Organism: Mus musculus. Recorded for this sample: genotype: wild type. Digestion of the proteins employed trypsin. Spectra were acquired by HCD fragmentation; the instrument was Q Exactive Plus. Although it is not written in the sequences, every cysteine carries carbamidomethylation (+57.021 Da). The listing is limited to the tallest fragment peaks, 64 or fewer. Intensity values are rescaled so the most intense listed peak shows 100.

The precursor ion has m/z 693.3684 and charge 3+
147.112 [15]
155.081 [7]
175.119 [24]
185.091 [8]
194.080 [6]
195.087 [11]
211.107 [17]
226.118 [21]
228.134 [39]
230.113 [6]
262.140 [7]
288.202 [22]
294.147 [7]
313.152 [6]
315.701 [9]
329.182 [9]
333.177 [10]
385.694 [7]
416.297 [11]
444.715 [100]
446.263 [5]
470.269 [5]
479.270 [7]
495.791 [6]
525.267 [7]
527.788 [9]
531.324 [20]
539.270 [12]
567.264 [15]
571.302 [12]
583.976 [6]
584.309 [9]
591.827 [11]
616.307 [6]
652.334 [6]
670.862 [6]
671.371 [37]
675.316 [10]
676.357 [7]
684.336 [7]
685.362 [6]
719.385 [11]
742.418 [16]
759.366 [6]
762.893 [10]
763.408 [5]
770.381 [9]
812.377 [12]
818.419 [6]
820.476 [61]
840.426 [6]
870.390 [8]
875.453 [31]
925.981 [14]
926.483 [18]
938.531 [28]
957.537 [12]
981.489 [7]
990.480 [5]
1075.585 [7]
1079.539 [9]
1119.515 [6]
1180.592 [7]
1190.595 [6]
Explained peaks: 147.112 (y1 +K), 262.140 (y2 +D), 333.177 (y3 +A), 446.263 (y4 +I), 671.371 (y7 +PGA), 742.418 (y8 +A), 938.531 (y10 +PV), 1075.585 (y11 +H), 670.862 (y13++ +HQ), 719.385 (y14++ +P), 762.893 (y15++ +S), 583.976 (y17+++ +PQ), 925.981 (y18++ +T), 228.134 (b2 +VQ), 329.182 (b3 +T), 818.419 (y16-NH3++), 981.489 (y19-NH3++), 211.107 (b2-NH3), 226.118 (int APG), 313.152 (int PQS), 525.267 (int PGAIAD), 675.316 (int PQSPHQ), 584.309 (y17+++ iso1), 926.483 (y18++ iso1)
Suggested sequence: VQTPQSPHQHPVAPGAIADK
Confidence: good, 90%
Modified residues: none
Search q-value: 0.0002
Source protein: IQ motif and SEC7 domain-containing protein 3 (Iqsec3, Q3TES0)
Residues: 127-146
Organism: Mus musculus
Observed mass: 2077.083 Da
Order not shown by the fragments: V1-Q2, P4-Q5, H8-Q9, P11-V12, P14-A16